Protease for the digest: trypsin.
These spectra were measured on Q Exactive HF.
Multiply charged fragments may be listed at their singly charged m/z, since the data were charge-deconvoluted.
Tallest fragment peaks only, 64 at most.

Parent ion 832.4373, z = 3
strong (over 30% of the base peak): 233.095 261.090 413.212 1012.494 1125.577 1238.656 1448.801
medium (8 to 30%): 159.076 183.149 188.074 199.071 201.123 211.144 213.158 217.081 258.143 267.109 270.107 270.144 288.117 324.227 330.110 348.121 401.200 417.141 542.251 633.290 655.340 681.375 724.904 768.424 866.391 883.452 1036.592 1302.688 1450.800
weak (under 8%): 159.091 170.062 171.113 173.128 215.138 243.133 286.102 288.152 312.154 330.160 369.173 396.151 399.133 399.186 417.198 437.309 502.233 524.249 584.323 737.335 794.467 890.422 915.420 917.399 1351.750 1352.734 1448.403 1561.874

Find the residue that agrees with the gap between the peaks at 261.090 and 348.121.
Subtraction gives 87.031, which matches the residue mass of serine (S) (87.032).

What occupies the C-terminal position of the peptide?
K = lysine.

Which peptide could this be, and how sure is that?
{"MESSLVASELPLLIEDLLEHEK": 0.99}

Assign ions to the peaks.
y3 at 413.212, y4 at 542.251, y5 at 655.340, y6 at 768.424, y7 at 883.452, y8 at 1012.494, y9 at 1125.577, y10 at 1238.656, y11 at 1351.750, y12 at 1448.801, y12^2+ at 724.904, y13 at 1561.874, b2 at 261.090, b3 at 348.121, y2-H2O at 258.143, y4-H2O at 524.249, b3-H2O at 330.110, b4-H2O at 417.141, b13-H2O at 1352.734, a2 at 233.095, AS internal at 159.076, VA internal at 171.113, SL-CO internal at 173.128, LP-CO internal at 183.149, ES-H2O internal at 199.071, SL internal at 201.123, LP internal at 211.144, LV internal at 213.158, EL-CO internal at 215.138, ES internal at 217.081, EL internal at 243.133, EH internal at 267.109, ASE-H2O internal at 270.107, SSL-H2O internal at 270.144, ASE internal at 288.117, SSL internal at 288.152, LPL internal at 324.227, EHE internal at 396.151, ASEL internal at 401.200, ESSL internal at 417.198, LPLL internal at 437.309

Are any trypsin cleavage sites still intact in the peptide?
None were missed.

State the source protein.
Histone-lysine N-methyltransferase 2D (KMT2D, O14686), residues 3236 to 3257.